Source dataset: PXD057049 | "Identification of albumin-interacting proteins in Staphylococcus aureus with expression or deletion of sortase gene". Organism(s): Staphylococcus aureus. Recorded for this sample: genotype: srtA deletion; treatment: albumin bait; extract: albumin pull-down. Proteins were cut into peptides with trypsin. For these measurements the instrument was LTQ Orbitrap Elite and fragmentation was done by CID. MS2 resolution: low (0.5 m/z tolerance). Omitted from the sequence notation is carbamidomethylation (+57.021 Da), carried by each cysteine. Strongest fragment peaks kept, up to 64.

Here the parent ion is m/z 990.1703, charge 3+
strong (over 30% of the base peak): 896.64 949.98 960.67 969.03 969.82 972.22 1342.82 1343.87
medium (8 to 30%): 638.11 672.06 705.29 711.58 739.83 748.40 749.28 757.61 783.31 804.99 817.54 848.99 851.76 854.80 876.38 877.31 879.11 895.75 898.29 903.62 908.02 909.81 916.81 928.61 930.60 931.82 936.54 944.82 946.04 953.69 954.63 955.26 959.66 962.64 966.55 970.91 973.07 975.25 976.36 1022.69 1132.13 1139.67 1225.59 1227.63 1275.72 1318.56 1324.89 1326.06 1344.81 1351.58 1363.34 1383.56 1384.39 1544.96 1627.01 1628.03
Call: M[Oxidation]SVSVNKYGNTSAASIPLSIDQELKN[Deamidated]GK
How sure: tentative, 60%
Other candidates: M[Oxidation]SVSVNKYGNTSAASIPLSIDQ[Deamidated]ELKNGK [doubtful, 15%]; none of these [doubtful, 25%]
Peak assignments for the first candidate: 1342.82 (y12) | 1343.87 (y12+i) | 1383.56 (b26^2) | 672.06 (y12^2) | 953.69 (b19-18^2) | 1318.56 (y25^2) | 1225.59 (y23^2) | 962.64 (b19^2) | 817.54 (y7) | 1022.69 (y20^2) | 804.99 (b16-18^2) | 1227.63 (y11-18) | 757.61 (b15^2)